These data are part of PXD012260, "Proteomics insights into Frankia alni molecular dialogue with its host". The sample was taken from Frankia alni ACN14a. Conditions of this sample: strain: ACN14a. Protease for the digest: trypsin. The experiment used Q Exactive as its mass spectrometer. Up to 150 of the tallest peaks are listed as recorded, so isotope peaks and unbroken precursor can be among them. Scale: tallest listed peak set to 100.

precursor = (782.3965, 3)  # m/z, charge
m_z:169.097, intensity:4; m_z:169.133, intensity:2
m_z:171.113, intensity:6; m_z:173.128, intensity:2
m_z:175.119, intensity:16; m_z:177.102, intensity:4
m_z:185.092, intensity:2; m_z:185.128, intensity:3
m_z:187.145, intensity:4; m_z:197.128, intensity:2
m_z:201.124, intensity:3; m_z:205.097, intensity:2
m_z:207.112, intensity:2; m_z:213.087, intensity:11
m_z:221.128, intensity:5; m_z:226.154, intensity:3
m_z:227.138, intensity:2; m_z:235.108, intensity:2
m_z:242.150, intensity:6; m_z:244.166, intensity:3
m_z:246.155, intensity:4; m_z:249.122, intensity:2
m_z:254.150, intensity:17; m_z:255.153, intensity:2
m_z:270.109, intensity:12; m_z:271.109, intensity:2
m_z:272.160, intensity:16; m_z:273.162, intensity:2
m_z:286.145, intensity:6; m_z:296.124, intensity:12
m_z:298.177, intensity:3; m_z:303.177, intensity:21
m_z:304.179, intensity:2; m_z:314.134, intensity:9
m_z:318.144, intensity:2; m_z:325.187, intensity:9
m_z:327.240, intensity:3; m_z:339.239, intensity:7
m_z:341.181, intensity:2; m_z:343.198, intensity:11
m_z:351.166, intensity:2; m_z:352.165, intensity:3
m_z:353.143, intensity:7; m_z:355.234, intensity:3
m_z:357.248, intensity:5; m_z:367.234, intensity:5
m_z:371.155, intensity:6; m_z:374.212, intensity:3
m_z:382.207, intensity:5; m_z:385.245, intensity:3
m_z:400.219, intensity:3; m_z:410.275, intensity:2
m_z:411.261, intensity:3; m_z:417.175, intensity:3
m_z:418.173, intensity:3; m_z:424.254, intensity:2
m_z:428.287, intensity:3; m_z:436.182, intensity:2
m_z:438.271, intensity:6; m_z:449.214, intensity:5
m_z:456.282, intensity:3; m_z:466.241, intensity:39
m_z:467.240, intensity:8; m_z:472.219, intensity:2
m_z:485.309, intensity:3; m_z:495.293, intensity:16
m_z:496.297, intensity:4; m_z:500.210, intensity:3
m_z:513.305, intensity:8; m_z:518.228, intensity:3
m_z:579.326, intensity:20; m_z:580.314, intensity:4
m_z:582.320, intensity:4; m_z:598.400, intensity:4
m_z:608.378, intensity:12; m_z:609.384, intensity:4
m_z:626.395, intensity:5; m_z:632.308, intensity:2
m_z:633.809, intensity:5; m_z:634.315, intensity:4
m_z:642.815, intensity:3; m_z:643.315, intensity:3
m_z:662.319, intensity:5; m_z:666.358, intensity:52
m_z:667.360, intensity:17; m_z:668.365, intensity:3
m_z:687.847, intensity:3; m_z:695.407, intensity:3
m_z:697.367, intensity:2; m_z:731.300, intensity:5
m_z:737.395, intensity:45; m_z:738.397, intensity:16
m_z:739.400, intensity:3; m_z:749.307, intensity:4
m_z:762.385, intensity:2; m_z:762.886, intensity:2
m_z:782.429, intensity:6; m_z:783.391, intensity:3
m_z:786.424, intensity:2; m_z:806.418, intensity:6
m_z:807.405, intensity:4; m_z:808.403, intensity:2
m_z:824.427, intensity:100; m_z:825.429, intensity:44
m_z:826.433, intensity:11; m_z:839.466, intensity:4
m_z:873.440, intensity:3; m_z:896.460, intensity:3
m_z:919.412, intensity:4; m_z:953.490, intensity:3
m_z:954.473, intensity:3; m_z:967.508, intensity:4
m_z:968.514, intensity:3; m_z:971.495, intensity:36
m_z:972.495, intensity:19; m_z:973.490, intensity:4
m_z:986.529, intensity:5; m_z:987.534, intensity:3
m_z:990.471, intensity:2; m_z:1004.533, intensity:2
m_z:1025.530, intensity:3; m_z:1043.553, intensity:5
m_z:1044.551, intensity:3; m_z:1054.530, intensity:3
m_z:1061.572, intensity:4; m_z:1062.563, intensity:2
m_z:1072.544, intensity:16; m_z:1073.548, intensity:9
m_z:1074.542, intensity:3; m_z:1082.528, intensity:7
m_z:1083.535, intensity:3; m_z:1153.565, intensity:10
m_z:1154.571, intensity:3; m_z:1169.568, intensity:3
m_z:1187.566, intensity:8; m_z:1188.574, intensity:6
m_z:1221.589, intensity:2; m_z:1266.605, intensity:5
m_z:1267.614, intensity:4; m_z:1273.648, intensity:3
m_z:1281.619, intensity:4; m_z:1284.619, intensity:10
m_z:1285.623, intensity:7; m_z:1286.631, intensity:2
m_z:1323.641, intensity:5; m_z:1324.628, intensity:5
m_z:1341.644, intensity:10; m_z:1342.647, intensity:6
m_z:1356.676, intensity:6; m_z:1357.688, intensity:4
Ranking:
1. IGTIAGLSSGFGPDTFSASLYGAR	99%
Calculated monoisotopic mass: 2344.1699 Da
Precursor mass error: -1.0 ppm
Matched intensity: 76%
Bond coverage: 18 of 23
Organism: Frankia alni
Neutral mass: 2344.168 Da
Order not fixed by the main ion series: I1-G2, L7-F11
Fragment matches:
- y8, 824.43
- y6, 666.36
- y7, 737.40
- y4, 466.24
- y9, 971.50
- y3, 303.18
- y5, 579.33
- y9 isotope, 972.50
- b3-18, 254.15
- y6 isotope, 667.36
- y7 isotope, 738.40
- y10, 1072.54
- y1, 175.12
- b6-18, 495.29
- b3, 272.16
- b7-18, 608.38
- int(GPD), 270.11
- int(PDT-18), 296.12
- int(PD), 213.09
- int(GTIA), 343.20
- y13, 1341.64
- y12, 1284.62
- y10 isotope, 1073.55
- int(PDT), 314.13
- y11, 1187.57
- b6, 513.31
- y4 isotope, 467.24
- y12 isotope, 1285.62
- b5-18, 438.27
- y13 isotope, 1342.65
- b2, 171.11
- y8-18, 806.42
- int(IAG), 242.15
- b15-18, 1356.68
- y11 isotope, 1188.57
- int(GPDT), 371.16
- y12-18, 1266.61
- y4-17, 449.21
- y13-18, 1323.64
- b11-18, 986.53
- a4, 357.25
- b4-18, 367.23
- b12-18, 1043.55
- int(TF-28), 221.13
- y12-18^2, 633.81
- y13-18^2, 662.32
- y13-17, 1324.63
- y12-18^2 isotope, 634.32
- b10-18, 839.47
- b6-18 isotope, 496.30
- y8-17, 807.41
- b15-18 isotope, 1357.69
- b7-18 isotope, 609.38
- b12, 1061.57
- y12-18 isotope, 1267.61
- int(GF-28), 177.10
- y2, 246.16
- b8-18, 695.41
- a5, 428.29
- y11-18, 1169.57
- y12^2 isotope, 643.32
- y7 2nd isotope, 739.40
- b5, 456.28
- y9-17, 954.47
- int(FGPD), 417.18
- int(LS), 201.12
- b11-18 isotope, 987.53
- int(IAGL), 355.23
- y12^2, 642.82
- y9-18, 953.49
- a6, 485.31
- y10-18, 1054.53
- b12-18 isotope, 1044.55
- y6 2nd isotope, 668.37
- y10 2nd isotope, 1074.54
- a3, 244.17
- b14, 1273.65
- b4, 385.25
- int(IA), 185.13
- b11, 1004.53
- int(PD-28), 185.09
- b3-18 isotope, 255.15
- int(GF), 205.10
- int(LS-28), 173.13
- int(FS-28), 207.11
- int(GPD) isotope, 271.11
- y3 isotope, 304.18
- b3 isotope, 273.16
- int(FS), 235.11
- int(TF), 249.12
- y12 2nd isotope, 1286.63
- y8-17 isotope, 808.40
Probably co-isolated: GLIQADAAQFLFDR (2+, m/z 782.91): y5 697.37, y6 825.43, y7 896.46, y9 1082.53, y10 1153.57, y11 1281.62